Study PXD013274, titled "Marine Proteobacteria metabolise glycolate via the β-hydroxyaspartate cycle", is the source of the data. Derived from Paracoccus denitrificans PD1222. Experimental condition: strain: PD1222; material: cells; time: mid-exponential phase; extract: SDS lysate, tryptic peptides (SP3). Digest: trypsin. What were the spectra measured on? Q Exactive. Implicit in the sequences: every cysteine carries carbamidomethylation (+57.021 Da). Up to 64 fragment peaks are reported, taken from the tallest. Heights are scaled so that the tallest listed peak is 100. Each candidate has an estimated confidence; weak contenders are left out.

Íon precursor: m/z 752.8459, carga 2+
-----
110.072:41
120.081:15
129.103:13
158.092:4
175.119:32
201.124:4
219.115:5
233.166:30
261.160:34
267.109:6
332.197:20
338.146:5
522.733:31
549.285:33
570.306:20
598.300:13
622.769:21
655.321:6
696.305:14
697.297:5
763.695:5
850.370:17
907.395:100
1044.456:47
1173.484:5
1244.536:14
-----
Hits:
1. LFAEHGGEDGVSMR (prob. 99%)
Modified residues: none
Chemical formula: C63H97N19O22S
Monoisotopic mass: 1503.6776 Da
Error: -0.3 ppm
Explained intensity: 94%
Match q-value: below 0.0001
Organism: Paracoccus denitrificans
Residues whose order the peaks leave open: G7-D9, G10-M13
Peak assignments:
-----
110.072:41 "immonium H"
120.081:15 "immonium F"
129.103:13 "?"
158.092:4 "y1-NH3"
175.119:32 "y1"
201.124:4 "?"
219.115:5 "internal FA"
233.166:30 "a2"
261.160:34 "b2"
267.109:6 "internal EH"
332.197:20 "b3"
338.146:5 "internal AEH"
522.733:31 "y10++"
549.285:33 "y5"
570.306:20 "a5"
598.300:13 "b5"
622.769:21 "y12++"
655.321:6 "b6"
696.305:14 "y13++"
697.297:5 "?"
763.695:5 "?"
850.370:17 "y8"
907.395:100 "y9"
1044.456:47 "y10"
1173.484:5 "?"
1244.536:14 "y12"
-----